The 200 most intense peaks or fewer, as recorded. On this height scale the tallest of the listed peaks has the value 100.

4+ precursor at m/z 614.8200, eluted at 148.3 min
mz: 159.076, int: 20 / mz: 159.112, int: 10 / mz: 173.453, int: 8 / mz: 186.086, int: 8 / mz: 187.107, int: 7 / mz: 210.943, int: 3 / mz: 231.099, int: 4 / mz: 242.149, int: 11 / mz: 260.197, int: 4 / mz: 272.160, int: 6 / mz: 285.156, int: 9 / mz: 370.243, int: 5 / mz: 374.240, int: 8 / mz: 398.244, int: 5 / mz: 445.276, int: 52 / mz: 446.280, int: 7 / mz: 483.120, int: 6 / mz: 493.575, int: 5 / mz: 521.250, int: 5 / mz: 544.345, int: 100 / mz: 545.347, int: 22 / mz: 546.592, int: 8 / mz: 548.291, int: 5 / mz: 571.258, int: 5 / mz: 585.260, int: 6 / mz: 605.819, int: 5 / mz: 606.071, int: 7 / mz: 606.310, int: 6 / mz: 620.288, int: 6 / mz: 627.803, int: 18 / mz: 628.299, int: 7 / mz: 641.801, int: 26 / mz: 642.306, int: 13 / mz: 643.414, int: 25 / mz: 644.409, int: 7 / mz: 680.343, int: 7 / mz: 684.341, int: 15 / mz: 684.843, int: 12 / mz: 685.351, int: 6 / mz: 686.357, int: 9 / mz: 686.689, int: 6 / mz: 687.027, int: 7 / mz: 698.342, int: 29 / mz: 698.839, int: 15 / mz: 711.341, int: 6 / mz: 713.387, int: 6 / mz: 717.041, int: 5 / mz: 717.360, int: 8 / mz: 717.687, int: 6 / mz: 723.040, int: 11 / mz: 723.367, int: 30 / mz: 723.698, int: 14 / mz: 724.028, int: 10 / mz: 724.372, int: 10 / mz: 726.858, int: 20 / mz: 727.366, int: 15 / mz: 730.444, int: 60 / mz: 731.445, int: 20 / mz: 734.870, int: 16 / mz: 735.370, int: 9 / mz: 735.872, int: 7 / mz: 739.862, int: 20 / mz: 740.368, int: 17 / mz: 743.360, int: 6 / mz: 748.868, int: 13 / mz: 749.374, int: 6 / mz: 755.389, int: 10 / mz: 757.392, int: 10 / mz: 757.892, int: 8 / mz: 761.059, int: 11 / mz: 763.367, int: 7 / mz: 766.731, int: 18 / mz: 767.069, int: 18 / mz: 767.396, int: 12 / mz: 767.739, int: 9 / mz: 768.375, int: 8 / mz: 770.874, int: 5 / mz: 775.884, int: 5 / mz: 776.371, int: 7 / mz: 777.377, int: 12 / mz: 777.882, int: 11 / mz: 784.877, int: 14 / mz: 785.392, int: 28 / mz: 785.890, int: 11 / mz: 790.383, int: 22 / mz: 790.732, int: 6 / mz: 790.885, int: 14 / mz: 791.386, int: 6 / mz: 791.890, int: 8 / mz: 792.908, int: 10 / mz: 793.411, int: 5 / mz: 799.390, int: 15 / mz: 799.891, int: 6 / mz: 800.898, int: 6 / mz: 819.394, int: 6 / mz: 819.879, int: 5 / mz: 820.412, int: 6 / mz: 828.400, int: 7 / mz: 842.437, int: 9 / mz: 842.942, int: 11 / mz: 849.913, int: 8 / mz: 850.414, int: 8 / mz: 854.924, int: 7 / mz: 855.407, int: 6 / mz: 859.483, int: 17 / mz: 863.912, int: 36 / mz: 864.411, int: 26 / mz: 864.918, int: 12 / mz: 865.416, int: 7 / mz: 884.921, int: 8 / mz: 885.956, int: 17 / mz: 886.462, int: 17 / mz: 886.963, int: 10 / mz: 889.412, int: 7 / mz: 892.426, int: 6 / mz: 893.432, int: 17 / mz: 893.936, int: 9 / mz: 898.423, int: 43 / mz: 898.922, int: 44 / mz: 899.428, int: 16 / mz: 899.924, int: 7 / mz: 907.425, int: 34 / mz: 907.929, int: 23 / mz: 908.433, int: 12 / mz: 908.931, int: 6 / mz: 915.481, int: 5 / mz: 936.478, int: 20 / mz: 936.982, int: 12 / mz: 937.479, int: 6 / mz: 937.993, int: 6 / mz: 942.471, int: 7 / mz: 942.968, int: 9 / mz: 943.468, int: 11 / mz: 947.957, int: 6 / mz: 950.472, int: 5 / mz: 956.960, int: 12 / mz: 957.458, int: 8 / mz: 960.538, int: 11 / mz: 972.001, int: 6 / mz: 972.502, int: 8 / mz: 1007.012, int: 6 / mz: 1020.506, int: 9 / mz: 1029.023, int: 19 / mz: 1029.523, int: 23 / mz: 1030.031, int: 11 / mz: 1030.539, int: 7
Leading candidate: not identified
Observed mass: 2455.251 Da

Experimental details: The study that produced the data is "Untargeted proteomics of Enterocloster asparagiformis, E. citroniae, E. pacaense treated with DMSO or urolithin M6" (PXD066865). The sample: material: cell lysate; treatment: vehicle (DMSO); time: 4 h. Peptides were generated by digestion with trypsin. Spectra were acquired on Orbitrap Fusion.